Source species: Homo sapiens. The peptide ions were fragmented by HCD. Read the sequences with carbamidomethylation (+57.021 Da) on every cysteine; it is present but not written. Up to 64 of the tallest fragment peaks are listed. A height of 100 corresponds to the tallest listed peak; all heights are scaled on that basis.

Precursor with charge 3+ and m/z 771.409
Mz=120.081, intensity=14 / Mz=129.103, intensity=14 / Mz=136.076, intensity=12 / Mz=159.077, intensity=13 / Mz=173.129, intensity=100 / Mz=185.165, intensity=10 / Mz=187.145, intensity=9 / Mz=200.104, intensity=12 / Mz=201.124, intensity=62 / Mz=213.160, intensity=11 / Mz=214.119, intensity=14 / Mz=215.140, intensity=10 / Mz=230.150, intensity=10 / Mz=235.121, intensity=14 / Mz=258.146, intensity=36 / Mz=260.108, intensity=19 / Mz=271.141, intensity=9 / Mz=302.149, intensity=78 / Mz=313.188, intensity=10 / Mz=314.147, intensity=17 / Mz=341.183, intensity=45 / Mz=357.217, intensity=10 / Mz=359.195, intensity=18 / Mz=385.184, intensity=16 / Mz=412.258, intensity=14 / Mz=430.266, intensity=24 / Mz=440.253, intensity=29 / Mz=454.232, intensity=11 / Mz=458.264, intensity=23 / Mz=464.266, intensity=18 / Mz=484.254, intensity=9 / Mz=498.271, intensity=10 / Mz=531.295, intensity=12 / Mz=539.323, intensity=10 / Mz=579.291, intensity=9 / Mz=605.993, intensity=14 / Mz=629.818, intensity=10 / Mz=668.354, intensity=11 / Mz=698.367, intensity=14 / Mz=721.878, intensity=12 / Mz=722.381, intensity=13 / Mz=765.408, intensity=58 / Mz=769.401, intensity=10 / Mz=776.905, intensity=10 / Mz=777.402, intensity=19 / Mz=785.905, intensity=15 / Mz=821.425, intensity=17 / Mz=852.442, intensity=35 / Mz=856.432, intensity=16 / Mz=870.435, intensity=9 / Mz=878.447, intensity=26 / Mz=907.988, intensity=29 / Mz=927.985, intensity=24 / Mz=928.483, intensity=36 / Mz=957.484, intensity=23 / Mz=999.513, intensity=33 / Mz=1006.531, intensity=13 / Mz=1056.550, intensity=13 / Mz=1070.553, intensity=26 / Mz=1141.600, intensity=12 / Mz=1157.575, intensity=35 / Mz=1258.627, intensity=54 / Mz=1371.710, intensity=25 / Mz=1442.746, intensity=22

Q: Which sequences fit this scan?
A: SLTGVVNAQALTSAFSPHTKPW
Match confidence: 98%

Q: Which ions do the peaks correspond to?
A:
- 120.081: F immonium
- 159.077: int. TG
- 173.129: a2
- 187.145: int. LT-CO
- 200.104: int. AQ
- 201.124: b2
- 214.119: int. VN
- 215.140: int. LT
- 230.150: int. TK
- 235.121: int. PH
- 258.146: int. TGV
- 271.141: int. AQA
- 302.149: y2
- 313.188: int. VVN
- 314.147: int. NAQ
- 341.183: b4-H2O
- 357.217: int. TGVV
- 359.195: b4
- 385.184: int. NAQA
- 430.266: a5
- 440.253: b5-H2O
- 458.264: b5
- 464.266: int. PHTK
- 531.295: y4
- 539.323: b6-H2O
- 579.291: y10 2+
- 629.818: y11 2+
- 668.354: y5
- 721.878: y13 2+
- 722.381: y13 2+ isotope
- 765.408: y6
- 776.905: y14-H2O 2+
- 777.402: y14-NH3 2+
- 785.905: y14 2+
- 821.425: y15 2+
- 852.442: y7
- 878.447: y16 2+
- 927.985: y17 2+
- 928.483: y17 2+ isotope
- 999.513: y8
- 1056.550: y20 2+
- 1070.553: y9
- 1157.575: y10
- 1258.627: y11
- 1371.710: y12
- 1442.746: y13

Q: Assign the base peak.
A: Identity of m/z 173.129: a2 - the first 2 residues (SL), charge 1+, minus CO.

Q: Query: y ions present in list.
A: y2, y4, y5, y6, y7, y8, y9, y10, y11, y12, y13, y14, y15, y16, y17 and y20.

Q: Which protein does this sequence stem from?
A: D-3-phosphoglycerate dehydrogenase (PHGDH, O43175), residues 311 to 332.